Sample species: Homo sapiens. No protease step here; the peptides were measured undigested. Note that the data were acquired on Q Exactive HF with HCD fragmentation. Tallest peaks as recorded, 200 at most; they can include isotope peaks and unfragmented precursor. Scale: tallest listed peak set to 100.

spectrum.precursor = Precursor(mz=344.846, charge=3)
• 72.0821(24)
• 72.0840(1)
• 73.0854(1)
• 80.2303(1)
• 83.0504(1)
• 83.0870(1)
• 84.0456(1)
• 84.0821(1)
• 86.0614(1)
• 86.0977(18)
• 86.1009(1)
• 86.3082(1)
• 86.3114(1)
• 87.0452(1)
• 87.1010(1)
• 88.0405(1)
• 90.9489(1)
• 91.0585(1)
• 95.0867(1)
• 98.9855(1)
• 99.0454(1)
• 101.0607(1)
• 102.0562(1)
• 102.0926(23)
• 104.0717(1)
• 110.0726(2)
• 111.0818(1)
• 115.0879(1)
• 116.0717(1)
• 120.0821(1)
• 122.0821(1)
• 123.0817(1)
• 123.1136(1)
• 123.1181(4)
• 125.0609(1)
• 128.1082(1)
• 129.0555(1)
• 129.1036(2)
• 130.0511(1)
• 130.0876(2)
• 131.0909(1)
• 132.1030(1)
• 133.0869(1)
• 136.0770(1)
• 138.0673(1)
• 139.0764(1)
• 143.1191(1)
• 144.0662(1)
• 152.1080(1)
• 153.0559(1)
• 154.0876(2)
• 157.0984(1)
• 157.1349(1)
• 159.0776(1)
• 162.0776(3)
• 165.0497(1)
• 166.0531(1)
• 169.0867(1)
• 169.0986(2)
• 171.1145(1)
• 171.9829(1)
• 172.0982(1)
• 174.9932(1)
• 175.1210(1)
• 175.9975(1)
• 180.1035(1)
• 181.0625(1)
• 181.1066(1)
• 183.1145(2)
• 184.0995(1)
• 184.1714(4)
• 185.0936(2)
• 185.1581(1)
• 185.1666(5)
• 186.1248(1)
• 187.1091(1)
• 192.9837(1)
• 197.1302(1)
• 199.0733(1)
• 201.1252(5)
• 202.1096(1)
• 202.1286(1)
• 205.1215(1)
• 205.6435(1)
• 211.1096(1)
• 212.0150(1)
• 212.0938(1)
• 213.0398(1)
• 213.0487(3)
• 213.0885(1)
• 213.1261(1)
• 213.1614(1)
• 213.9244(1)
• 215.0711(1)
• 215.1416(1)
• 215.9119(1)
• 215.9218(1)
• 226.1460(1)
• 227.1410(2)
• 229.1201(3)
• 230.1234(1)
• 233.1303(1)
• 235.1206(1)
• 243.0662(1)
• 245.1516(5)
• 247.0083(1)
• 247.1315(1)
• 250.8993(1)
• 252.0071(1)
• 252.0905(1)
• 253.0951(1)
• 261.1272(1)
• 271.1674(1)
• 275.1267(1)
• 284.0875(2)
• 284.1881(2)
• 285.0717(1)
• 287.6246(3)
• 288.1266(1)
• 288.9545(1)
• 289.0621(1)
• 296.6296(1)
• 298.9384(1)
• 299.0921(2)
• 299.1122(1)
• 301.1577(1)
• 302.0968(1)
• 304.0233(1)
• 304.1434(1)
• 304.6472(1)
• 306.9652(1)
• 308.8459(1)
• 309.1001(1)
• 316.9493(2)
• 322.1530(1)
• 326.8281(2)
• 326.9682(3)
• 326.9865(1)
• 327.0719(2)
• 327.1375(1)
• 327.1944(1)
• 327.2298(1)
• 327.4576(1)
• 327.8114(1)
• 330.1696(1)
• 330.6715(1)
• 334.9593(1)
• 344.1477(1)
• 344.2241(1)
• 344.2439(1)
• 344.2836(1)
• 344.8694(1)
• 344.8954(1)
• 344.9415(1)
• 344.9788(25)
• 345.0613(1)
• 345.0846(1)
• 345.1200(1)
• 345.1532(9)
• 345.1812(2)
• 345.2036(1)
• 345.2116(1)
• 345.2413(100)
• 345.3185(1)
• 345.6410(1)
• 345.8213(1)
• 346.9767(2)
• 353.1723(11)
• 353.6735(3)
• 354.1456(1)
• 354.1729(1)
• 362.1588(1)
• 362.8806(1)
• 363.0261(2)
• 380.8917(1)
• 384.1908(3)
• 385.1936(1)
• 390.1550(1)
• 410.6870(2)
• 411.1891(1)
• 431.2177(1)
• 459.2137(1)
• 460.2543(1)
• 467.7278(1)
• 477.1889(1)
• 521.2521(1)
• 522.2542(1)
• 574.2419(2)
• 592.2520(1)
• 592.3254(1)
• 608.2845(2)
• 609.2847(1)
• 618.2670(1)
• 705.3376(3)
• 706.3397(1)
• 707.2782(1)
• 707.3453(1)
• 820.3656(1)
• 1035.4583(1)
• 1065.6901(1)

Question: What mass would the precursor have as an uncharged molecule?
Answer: 1031.516 Da, from (m/z − 1.00728) × 3.

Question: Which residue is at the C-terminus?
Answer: The residue is leucine or isoleucine (L/I).

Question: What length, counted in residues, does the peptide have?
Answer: The peptide is 9 residues long.

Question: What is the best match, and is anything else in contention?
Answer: VLDPSHHDI
Assignment confidence: 0.99

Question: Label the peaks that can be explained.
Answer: [(132.1030, "y1 +I"), (247.1315, "y2 +D"), (384.1908, "y3 +H"), (521.2521, "y4 +H"), (261.1272, "y4^2+"), (608.2845, "y5 +S"), (705.3376, "y6 +P"), (353.1723, "y6^2+"), (820.3656, "y7 +D"), (410.6870, "y7^2+"), (213.1614, "b2 +VL"), (229.1201, "y2-18"), (185.1666, "a2"), (304.1434, "PSH-18 internal"), (322.1530, "PSH internal"), (344.1477, "SHH-18 internal"), (362.1588, "SHH internal"), (390.1550, "HHD internal"), (459.2137, "PSHH internal"), (477.1889, "SHHD internal"), (574.2419, "PSHHD internal"), (72.0821, "imm(V)"), (86.0977, "imm(L/I)"), (88.0405, "imm(D)"), (110.0726, "imm(H)"), (73.0854, "imm(V) M+1"), (230.1234, "y2-18 M+1"), (353.6735, "y6^2+ M+1"), (354.1729, "y6^2+ M+2"), (385.1936, "y3 M+1"), (411.1891, "y7^2+ M+1"), (522.2542, "y4 M+1"), (609.2847, "y5 M+1"), (706.3397, "y6 M+1"), (707.3453, "y6 M+2")]

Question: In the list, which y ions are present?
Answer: y1, y2, y3, y4, y5, y6 and y7.